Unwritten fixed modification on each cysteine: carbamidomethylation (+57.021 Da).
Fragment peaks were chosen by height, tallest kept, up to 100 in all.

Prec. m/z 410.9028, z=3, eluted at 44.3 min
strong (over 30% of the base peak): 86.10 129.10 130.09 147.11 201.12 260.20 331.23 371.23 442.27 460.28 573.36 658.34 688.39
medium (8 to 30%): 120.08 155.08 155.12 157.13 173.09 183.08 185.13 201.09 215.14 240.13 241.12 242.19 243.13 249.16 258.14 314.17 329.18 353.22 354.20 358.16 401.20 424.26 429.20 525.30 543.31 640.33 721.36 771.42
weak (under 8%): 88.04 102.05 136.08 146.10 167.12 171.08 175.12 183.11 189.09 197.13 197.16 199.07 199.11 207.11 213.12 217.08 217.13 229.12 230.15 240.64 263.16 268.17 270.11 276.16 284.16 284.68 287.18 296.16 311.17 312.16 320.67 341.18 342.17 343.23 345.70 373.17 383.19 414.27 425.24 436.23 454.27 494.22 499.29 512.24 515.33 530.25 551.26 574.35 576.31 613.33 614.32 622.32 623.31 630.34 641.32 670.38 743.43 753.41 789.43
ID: KELATDIEALK
ID confidence: 99%
Modifications: none
Chemical formula: C54H95N13O19
Calculated monoisotopic mass: 1229.6867 Da
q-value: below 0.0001
Taxon: Pisum sativum
Precursor neutral mass: 1229.687 Da
Stretches of unproven order: K1-E2
Identified fragments: 147.11 [y1+]; 260.20 [y2+]; 331.23 [y3+]; 460.28 [y4+]; 573.36 [y5+]; 287.18 [y5++]; 688.39 [y6+]; 789.43 [y7+]; 258.14 [b2+]; 371.23 [b3+]; 442.27 [b4+]; 543.31 [b5+]; 658.34 [b6+]; 771.42 [b7+]; 129.10 [y1-H2O+]; 130.09 [y1-NH3+]; 242.19 [y2-H2O+]; 670.38 [y6-H2O+]; 240.13 [b2-H2O+]; 241.12 [b2-NH3+]; 353.22 [b3-H2O+]; 354.20 [b3-NH3+]; 424.26 [b4-H2O+]; 425.24 [b4-NH3+]; 213.12 [b4-NH3++]; 525.30 [b5-H2O+]; 263.16 [b5-H2O++]; 640.33 [b6-H2O+]; 641.32 [b6-NH3+]; 320.67 [b6-H2O++]; 753.41 [b7-H2O+]; 230.15 [a2+]; 343.23 [a3+]; 414.27 [a4+]; 630.34 [a6+]; 743.43 [a7+]; 155.08 [int AT-H2O]; 157.13 [int LA-CO]; 173.09 [int AT]; 183.08 [int EA-H2O]; 185.13 [int LA]; 189.09 [int TD-CO]; 199.07 [int TD-H2O]; 201.09 [int EA]; 201.12 [int DI-CO]; 215.14 [int EL-CO]; 217.08 [int TD]; 229.12 [int DI]; 243.13 [int EL]; 296.16 [int ELA-H2O]; 314.17 [int ELA]; 358.16 [int DIE]; 401.20 [int LATD]; 429.20 [int DIEA]; 86.10 [Imm-L/I]; 88.04 [Imm-D]; 102.05 [Imm-E]

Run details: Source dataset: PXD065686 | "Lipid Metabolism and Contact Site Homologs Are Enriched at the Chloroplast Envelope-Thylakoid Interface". Species sampled: Lathyrus oleraceus. The sample: material: chloroplast membrane fraction; extract: sucrose gradient membrane fraction, in-gel tryptic digest. Protease: trypsin. Instrument for these spectra: Orbitrap Eclipse.